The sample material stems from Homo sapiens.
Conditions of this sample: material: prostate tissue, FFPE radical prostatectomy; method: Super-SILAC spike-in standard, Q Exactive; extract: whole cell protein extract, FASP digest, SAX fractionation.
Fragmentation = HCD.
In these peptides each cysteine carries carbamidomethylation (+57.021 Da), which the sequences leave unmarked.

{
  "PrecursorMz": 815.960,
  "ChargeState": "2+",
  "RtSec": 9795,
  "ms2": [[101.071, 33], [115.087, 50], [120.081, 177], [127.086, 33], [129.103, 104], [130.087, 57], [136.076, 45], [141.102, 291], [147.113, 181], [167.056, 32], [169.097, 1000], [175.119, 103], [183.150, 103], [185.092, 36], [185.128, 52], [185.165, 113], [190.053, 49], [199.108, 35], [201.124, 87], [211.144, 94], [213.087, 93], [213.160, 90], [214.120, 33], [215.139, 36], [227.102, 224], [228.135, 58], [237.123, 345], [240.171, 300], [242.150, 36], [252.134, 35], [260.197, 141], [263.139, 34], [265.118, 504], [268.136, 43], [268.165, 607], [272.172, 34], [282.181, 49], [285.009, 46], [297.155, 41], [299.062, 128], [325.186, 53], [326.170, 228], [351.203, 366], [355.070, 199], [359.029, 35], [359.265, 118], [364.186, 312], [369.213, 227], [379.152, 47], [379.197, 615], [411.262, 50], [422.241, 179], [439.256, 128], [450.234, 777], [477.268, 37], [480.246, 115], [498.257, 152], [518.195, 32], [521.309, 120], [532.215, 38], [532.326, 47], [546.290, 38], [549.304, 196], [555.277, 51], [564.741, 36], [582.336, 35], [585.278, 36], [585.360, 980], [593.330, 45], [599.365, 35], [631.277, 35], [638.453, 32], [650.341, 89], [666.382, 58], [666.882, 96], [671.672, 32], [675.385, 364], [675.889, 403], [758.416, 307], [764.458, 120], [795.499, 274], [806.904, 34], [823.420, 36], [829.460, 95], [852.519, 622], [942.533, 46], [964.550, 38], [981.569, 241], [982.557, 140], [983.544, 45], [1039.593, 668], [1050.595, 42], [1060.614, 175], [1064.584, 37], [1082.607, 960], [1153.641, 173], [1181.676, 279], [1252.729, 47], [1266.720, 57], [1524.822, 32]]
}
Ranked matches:
#1 [-17.0265]-QAVPAVTEGPIPEVLK	probable
Chemical formula: C75H123N17O23
Explained intensity: 67%
Bonds covered: 11 of 15
Species: Homo sapiens
Neutral mass: 1629.905 Da
Assigned peaks: 101.07 = Q immonium, 129.10 = y1-H2O+, 130.09 = y1-NH3+, 141.10 = int PA-CO, 147.11 = y1+, 169.10 = int PA, 183.15 = int PI-CO, 185.17 = int VL-CO, 199.11 = int PE-CO, 201.12 = int VT, 211.14 = int PI, 213.16 = int VL, 227.10 = int PE, 260.20 = y2+, 265.12 = b3-NH3+, 268.17 = int AVP, 326.17 = int PEV, 351.20 = a4+, 359.27 = y3+, 369.21 = int PAVT, 379.20 = b4+, 422.24 = a5+, 439.26 = int IPEV, 450.23 = b5+, 498.26 = int PAVTE, 521.31 = a6+, 549.30 = b6+, 555.28 = int PAVTEG, 582.34 = y11-H2O++, 585.36 = y5+, 666.38 = y13-H2O++, 675.39 = y13++, 675.89 = y13++ isotope, 795.50 = y7+, 852.52 = y8+, 981.57 = y9+, 1082.61 = y10+, 1181.68 = y11+